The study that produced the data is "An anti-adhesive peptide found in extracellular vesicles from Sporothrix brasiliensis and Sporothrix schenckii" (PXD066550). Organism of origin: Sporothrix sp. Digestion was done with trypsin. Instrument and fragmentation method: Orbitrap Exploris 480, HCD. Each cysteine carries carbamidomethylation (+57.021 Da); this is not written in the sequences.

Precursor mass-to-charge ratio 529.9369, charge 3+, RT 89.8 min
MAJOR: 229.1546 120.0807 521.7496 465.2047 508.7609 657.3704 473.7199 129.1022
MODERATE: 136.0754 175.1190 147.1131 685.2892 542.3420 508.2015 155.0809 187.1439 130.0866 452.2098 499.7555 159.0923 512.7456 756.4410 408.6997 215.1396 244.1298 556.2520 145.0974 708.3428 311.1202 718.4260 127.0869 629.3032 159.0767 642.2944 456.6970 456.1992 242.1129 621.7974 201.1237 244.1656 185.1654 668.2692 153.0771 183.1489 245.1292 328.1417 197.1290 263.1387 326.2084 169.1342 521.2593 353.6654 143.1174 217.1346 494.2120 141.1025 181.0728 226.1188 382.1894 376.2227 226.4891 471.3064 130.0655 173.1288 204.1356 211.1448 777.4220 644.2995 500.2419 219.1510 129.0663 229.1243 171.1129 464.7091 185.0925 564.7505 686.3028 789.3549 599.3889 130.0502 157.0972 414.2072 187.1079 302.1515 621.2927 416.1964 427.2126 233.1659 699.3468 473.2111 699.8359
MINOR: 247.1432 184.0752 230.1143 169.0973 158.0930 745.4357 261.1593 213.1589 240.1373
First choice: [Carbamyl]-HFVEEFVDAARPK, very likely
Error: +3.0 ppm
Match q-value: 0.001
From protein: Phosphatidylethanolamine N-methyltransferase (CHO2, A0ABP0ALB9)
Location: 659-671
Neutral mass: 1586.789 Da
Residues the ladder does not order: A10-R11
Peak assignments:
* 147.1131 = y1
* 244.1656 = y2
* 471.3064 = y4
* 542.3420 = y5
* 657.3704 = y6
* 756.4410 = y7
* 181.0728 = b1
* 328.1417 = b2
* 427.2126 = b3
* 556.2520 = b4
* 685.2892 = b5
* 129.1022 = y1-H2O
* 130.0866 = y1-NH3
* 153.0771 = a1
* 120.0807 = immonium F